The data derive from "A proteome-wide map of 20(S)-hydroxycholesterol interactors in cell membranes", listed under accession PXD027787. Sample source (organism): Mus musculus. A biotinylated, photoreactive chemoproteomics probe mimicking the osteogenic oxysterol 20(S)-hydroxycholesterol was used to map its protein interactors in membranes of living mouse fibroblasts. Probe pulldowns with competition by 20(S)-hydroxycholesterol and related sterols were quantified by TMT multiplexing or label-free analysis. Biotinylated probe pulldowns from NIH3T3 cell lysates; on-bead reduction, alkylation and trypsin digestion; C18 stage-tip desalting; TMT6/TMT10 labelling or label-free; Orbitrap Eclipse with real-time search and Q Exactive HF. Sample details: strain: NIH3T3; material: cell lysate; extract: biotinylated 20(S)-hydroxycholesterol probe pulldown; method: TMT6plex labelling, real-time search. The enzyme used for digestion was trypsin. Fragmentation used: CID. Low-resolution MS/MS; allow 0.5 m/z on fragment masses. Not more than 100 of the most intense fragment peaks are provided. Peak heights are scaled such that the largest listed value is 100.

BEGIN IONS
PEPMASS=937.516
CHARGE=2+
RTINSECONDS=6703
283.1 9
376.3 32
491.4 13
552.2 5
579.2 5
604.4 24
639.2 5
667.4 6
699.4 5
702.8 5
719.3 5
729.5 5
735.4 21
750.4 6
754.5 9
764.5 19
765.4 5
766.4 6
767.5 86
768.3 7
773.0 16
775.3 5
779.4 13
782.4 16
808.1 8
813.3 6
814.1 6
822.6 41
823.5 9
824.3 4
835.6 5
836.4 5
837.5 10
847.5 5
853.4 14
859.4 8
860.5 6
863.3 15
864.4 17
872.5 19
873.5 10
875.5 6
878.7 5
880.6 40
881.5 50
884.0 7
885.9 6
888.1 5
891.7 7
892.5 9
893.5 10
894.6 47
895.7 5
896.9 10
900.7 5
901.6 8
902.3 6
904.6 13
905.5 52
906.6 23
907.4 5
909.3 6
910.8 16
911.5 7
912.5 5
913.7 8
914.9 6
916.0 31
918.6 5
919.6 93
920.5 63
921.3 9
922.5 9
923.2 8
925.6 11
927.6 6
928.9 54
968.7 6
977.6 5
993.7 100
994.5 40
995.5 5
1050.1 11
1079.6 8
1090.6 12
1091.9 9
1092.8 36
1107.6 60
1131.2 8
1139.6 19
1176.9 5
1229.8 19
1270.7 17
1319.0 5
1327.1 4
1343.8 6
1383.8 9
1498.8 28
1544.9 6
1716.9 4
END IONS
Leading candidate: TEVSNNHVLIYLDK[TMT6plex] (secure, 99%)
Modifications: a TMT 6/10/11-plex tag on K14
Molecular formula: C81[13C]4H137N20[15N]O26
Backbone bonds with an ion: 12 of 13
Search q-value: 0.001
Measured neutral mass: 1873.017 Da
Order not fixed by the main ion series: T1-E2
Peak assignments: 376.3 [y1] | 491.4 [y2] | 604.4 [y3] | 729.5 [y10^2] | 750.4 [y4-NH3] | 767.5 [y4] | 768.3 [y4 isotope] | 773.0 [y11^2] | 782.4 [b7] | 822.6 [y12^2] | 853.4 [a8] | 864.4 [b8-NH3] | 880.6 [y5] | 881.5 [b8] | 928.9 [precursor-H2O^2] | 977.6 [b9-NH3] | 993.7 [y6] | 1079.6 [a10] | 1090.6 [b10-NH3] | 1092.8 [y7] | 1107.6 [b10] | 1229.8 [y8] | 1270.7 [b11] | 1343.8 [y9] | 1383.8 [b12] | 1498.8 [b13] | 1544.9 [y11]